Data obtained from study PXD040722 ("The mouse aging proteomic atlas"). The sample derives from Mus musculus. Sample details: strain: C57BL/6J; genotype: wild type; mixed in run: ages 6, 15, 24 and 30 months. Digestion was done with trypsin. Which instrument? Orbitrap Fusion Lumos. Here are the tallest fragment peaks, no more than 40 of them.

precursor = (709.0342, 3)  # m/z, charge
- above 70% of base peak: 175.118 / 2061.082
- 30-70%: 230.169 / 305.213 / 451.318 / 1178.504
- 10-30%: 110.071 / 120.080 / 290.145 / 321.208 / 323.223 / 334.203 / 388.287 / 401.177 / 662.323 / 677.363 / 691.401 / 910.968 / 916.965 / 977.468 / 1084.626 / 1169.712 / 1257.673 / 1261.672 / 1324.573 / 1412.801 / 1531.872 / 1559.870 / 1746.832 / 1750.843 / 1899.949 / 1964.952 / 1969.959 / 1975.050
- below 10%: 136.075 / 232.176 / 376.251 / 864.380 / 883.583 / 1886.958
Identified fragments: 175.12 = y1+; 290.15 = y2+; 1084.63 = b3+; 1412.80 = b6+; 1559.87 = b7+; 401.18 = y3-H2O+; 864.38 = y7-CH4SO+; 977.47 = y8-CH4SO+; 1324.57 = y10-CH4SO+; 1531.87 = a7+; 120.08 = imm(F); 305.21 = whole tag
First choice: [TMTpro]-K[TMTpro]EW[Dioxidation]LTNFM[Oxidation]EDR
Probability: 85%
Other possibilities: none of these (15%)
Formula: C81[13C]14H147N19[15N]4O29S; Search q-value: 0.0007; Precursor neutral mass: 2124.081 Da